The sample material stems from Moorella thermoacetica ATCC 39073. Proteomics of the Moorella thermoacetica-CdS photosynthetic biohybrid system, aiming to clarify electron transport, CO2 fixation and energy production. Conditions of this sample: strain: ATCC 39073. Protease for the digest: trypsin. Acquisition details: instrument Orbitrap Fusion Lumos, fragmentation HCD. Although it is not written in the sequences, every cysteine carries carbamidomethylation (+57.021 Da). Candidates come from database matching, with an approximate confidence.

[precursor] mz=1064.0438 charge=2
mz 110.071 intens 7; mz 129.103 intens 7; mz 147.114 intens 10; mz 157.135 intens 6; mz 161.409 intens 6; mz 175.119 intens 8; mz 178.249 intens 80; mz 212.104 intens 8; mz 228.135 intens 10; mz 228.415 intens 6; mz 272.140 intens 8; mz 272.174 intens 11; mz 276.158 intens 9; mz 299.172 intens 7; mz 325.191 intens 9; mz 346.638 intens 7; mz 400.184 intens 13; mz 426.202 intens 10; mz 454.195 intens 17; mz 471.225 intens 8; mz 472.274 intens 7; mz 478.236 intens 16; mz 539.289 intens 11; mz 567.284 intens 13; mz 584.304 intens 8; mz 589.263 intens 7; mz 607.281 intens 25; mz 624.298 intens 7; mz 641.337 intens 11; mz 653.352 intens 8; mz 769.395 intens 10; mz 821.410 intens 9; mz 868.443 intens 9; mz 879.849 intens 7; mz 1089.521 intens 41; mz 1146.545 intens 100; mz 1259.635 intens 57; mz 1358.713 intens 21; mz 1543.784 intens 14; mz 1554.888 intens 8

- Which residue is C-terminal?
  K, that is, lysine.

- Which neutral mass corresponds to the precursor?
  2126.073 Da, where the mass equals 2 times (m/z − 1.00728).

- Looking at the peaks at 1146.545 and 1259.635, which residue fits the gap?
  They sit 113.090 apart, and that matches leucine or isoleucine (L/I) (residue mass 113.084).

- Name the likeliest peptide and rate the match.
  #1 ALGDNLGQVLGPGNTLEAMEK: firm

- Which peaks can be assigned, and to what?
  m/z 129.103: y1-H2O+
m/z 147.114: y1+
m/z 157.135: a2+
m/z 212.104: int. GPG
m/z 228.135: int. NL
m/z 276.158: y2+
m/z 299.172: int. LGQ
m/z 325.191: int. LGPG
m/z 400.184: int. LGDN
m/z 454.195: b5-NH3+
m/z 471.225: b5+
m/z 478.236: y4+
m/z 567.284: b6-NH3+
m/z 584.304: b6+
m/z 589.263: y5-H2O+
m/z 607.281: y5+
m/z 624.298: b7-NH3+
m/z 641.337: b7+
m/z 769.395: b8+
m/z 821.410: y7+
m/z 868.443: b9+
m/z 1089.521: y10+
m/z 1146.545: y11+
m/z 1259.635: y12+
m/z 1358.713: y13+
m/z 1543.784: y15+